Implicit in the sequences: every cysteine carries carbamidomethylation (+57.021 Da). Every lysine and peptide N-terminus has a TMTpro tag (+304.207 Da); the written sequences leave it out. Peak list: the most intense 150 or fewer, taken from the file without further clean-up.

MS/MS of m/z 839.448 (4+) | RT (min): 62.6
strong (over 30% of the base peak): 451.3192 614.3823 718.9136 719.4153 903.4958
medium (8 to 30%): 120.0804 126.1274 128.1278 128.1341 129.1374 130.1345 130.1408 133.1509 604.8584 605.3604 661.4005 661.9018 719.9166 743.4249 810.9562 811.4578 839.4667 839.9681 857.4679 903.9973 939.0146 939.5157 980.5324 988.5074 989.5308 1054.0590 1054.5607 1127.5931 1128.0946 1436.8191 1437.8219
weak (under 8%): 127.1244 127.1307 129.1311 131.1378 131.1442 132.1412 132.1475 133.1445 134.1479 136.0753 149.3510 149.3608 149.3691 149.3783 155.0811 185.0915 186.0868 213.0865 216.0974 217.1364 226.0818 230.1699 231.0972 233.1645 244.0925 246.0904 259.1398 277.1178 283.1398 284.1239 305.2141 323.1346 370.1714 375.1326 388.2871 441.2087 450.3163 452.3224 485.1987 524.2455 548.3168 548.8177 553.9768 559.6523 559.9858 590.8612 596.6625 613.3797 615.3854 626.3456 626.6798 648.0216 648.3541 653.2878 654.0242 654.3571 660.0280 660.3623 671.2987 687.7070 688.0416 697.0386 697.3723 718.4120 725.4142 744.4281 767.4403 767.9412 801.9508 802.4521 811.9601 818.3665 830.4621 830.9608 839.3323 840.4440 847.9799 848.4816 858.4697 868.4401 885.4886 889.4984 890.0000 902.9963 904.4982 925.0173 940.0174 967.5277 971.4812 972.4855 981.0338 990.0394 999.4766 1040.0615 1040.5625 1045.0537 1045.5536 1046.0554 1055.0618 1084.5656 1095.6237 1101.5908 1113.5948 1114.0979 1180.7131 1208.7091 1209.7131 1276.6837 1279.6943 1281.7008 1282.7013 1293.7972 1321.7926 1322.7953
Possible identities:
#1 FNRYPLIIDPSGQATEFIMNEYK, probability 0.99
Elemental formula: C142[13C]14H238N32[15N]4O43S
Protein match: Cytoplasmic dynein 1 heavy chain 1 (Dync1h1, Q9JHU4)
Protein positions: 3581-3603
Measured neutral mass: 3353.763 Da
Order taken from the database: F1-Y4, P5-L6, G12-Q13
Fragment annotation: b(9)^2 = 718.9136 | b(9)^2 iso1 = 719.4153 | y(2) = 614.3823 | y(1) = 451.3192 | b(13)^2 = 903.4958 | b(16)^2 = 1054.0590 | b(8)^2 = 661.4005 | b(11)^2 = 810.9562 | b(16)^2 iso1 = 1054.5607 | b(9) = 1436.8191 | b(13)^2 iso1 = 903.9973 | b(7)^2 = 604.8584 | b(14)^2 = 939.0146 | y(4) = 857.4679 | Imm-F = 120.0804 | y(5) = 988.5074 | b(11)^2 iso1 = 811.4578 | y(3) = 743.4249 | b(14)^2 iso1 = 939.5157 | b(8)^2 iso1 = 661.9018 | b(15)-18^2 = 980.5324 | b(17)^2 = 1127.5931 | b(9) iso1 = 1437.8219 | b(17)^2 iso1 = 1128.0946 | reporter = 128.1341 | reporter = 126.1274 | reporter = 129.1374 | b(15)^2 = 989.5308 | b(7)^2 iso1 = 605.3604 | reporter = 130.1408 | reporter = 133.1509 | reporter = 128.1278 | reporter = 130.1345 | b(9)^2 iso2 = 719.9166 | reporter = 133.1445 | b(6)^2 = 548.3168 | b(15)-18^2 iso1 = 981.0338 | reporter = 131.1378 | reporter = 131.1442 | y(5)-17 = 971.4812 | b(16)-18^2 = 1045.0537 | b(16)-18^2 iso1 = 1045.5536 | reporter = 132.1475 | reporter = 127.1307 | reporter = 132.1412 | int PSGQ = 370.1714 | reporter = 134.1479 | reporter = 127.1244 | y(2) iso1 = 615.3854 | reporter = 129.1311 | b(16)^2 iso2 = 1055.0618 | b(15)^2 iso1 = 990.0394 | b(8) = 1321.7926 | b(10)^2 = 767.4403 | y(3)-18 = 725.4142 | b(11)-18^2 = 801.9508 | int TE = 231.0972 | int MNE = 375.1326 | b(7) = 1208.7091 | y(4) iso1 = 858.4697 | int NE = 244.0925 | cleaved tag = 305.2141 | y(1) iso1 = 452.3224 | int MN = 246.0904 | y(6) = 1101.5908 | b(13)^2 iso2 = 904.4982 | int GQ = 186.0868 | b(12)-18^2 = 830.4621 | b(8) iso1 = 1322.7953 | b(11)^2 iso2 = 811.9601 | int PSGQA = 441.2087 | b(10)^2 iso1 = 767.9412 | b(11)-18^2 iso1 = 802.4521 | int PS = 185.0915 | b(14)^2 iso2 = 940.0174 | b(6)^2 iso1 = 548.8177 | int DP = 213.0865 | y(6)-17 = 1084.5656 | b(6) = 1095.6237 | Imm-Y = 136.0753 | a(8) = 1293.7972 | y(3) iso1 = 744.4281 | y(5)-17 iso1 = 972.4855 | int EF = 277.1178 | int NE-18 = 226.0818 | b(12)-18^2 iso1 = 830.9608 | b(4) = 885.4886 | a(7) = 1180.7131 | int NE-28 = 216.0974 | b(7) iso1 = 1209.7131 | b(16)-18^2 iso2 = 1046.0554

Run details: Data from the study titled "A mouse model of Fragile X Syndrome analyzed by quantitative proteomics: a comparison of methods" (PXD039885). Derived from Mus musculus. Recorded for this sample: material: cerebellum; tmt mix: wild type and Fmr1 knockout. The peptides result from digestion with trypsin. For these measurements the instrument was Orbitrap Eclipse and fragmentation was done by HCD.